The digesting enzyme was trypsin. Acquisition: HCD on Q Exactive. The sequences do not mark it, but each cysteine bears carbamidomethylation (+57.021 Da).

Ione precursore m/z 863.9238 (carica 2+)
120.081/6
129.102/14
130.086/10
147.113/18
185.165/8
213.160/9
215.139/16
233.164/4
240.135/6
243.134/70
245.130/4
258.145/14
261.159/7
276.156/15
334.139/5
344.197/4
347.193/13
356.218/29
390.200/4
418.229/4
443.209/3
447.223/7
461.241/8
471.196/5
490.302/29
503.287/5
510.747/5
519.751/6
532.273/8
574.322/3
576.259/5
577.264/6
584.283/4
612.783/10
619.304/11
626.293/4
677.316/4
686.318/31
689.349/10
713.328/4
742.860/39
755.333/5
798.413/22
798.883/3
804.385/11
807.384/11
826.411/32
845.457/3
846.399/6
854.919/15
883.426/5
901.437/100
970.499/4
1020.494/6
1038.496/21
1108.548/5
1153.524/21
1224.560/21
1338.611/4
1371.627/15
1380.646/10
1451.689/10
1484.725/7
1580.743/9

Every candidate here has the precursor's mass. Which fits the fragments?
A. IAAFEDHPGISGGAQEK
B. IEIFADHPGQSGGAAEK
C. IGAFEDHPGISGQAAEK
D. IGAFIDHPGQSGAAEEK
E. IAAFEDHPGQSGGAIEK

B
Count of matched b and y ions: 6 for A, 29 for B, 9 for C, 6 for D and 10 for E.

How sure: confident, 99%
Peak labels:
  120.081 immonium F
  129.102 y1-H2O
  130.086 y1-NH3
  147.113 y1
  215.139 a2
  233.164 int(IF-CO)
  243.134 b2
  258.145 y2-H2O
  261.159 int(IF)
  276.156 y2
  334.139 int(FAD)
  347.193 y3
  356.218 b3
  390.200 int(EIF)
  418.229 y4
  447.223 int(IFAD)
  461.241 int(EIFA)
  471.196 int(FADH)
  503.287 b4
  510.747 y11-H2O²⁺
  519.751 y11²⁺
  532.273 y6
  574.322 b5
  577.264 y12²⁺
  612.783 y13²⁺
  619.304 y7
  677.316 y14-H2O²⁺
  686.318 y14²⁺
  689.349 b6
  742.860 y15²⁺
  798.413 a7
  804.385 y9
  807.384 y16²⁺
  826.411 b7
  854.919 p-H2O²⁺
  883.426 y10-H2O
  901.437 y10
  1020.494 y11-H2O
  1038.496 y11
  1108.548 b10
  1153.524 y12
  1224.560 y13
  1371.627 y14
  1380.646 b14
  1451.689 b15
  1484.725 y15
  1580.743 b16